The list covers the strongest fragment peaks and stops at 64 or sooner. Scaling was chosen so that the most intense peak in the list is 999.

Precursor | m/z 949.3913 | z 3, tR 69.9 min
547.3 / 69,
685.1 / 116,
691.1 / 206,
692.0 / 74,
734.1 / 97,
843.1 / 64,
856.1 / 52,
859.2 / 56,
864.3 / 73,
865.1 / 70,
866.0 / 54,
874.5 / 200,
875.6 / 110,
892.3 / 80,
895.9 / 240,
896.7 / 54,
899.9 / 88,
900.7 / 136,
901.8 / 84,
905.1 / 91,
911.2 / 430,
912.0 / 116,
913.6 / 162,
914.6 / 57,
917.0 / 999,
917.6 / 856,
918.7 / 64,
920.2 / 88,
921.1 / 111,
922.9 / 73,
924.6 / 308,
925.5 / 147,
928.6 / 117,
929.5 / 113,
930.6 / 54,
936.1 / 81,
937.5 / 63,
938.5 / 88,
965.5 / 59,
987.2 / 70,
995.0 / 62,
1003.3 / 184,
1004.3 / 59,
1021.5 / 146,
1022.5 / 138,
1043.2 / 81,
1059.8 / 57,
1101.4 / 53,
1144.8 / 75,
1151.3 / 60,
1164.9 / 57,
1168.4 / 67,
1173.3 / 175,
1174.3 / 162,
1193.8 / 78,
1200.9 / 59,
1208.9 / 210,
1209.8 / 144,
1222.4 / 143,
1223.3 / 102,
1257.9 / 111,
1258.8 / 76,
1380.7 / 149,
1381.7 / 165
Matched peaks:
917.0 p-H3PO4+++
1208.9 y23-H3PO4++ or b23-H3PO4++
691.1 y12++
874.5 y8+
1003.3 y18++
1173.3 y22-H3PO4++
913.6 b17++
1380.7 y12+
1021.5 y9+
1222.4 y22++
900.7 y25+++
685.1 b14-H3PO4++
1257.9 y23++ or b23++
875.6 y8+ isotope
734.1 b14++
1193.8 y21++
547.3 y5+
1059.8 y19++
859.2 y15++
856.1 b16++
Call: M(+15.99)GQAGS(+79.97)TISNSHAQPFDFPDDSQNAK
Reliability: toss-up
Runners-up: M(+15.99)GQAGST(+79.97)ISNSHAQPFDFPDDSQNAK (long shot); M(+15.99)GQAGSTISNS(+79.97)HAQPFDFPDDSQNAK (long shot)
The peaks do not settle the modification site.
Observed mass: 2845.152 Da

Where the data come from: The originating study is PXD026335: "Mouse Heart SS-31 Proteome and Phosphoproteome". In terms of species, the sample is from Mus musculus. Proteolysis: trypsin. Fragmentation was done with CID. Fragment m/z values are accurate only to about 0.5.